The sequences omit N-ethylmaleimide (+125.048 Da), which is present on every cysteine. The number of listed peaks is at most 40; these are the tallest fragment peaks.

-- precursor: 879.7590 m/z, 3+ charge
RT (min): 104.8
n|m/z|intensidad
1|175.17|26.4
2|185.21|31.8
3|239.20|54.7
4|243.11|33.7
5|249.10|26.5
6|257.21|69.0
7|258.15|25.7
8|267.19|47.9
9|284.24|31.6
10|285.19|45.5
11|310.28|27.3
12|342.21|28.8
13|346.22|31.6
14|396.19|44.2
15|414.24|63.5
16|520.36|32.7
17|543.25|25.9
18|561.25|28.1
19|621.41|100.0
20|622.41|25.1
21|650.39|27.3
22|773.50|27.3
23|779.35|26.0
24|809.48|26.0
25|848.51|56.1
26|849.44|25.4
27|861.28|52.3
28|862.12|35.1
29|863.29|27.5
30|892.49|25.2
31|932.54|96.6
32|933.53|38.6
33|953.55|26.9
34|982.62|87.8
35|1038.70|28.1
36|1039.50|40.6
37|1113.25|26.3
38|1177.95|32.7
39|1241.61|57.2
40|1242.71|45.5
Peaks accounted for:
y2 +HK 284.24
y4 +HV 520.36
y8 932.54
y11 +PPD 1241.61
y11++ 621.41
y16++ 861.28
y18++ +GW 982.62
y19++ +L 1039.50
b2 +[Acetyl]-EL 285.19
b3 +E 414.24
b4 +F 561.25
b21++ 1177.95
b3-H2O 396.19
b4-H2O 543.25
a2 257.21
b2-H2O or y2-NH3 267.19
y15++ or y21-H2O+++ 779.35
y8 isotope 933.53
y11 isotope 1242.71
Leading candidate: [Acetyl]-ELEFLGWYTTGGPPDPSDIHVHK
Confidence: outside chance
Other candidates: none

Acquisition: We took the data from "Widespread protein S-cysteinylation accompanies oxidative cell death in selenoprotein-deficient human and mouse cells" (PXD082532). The study's record names Homo sapiens and Mus musculus. Conditions of this sample: extract: in-gel tryptic digest. Protease for the digest: trypsin. Fragment spectra were generated by HCD and measured on Orbitrap Fusion Lumos. Low-resolution MS/MS; allow 0.5 m/z on fragment masses.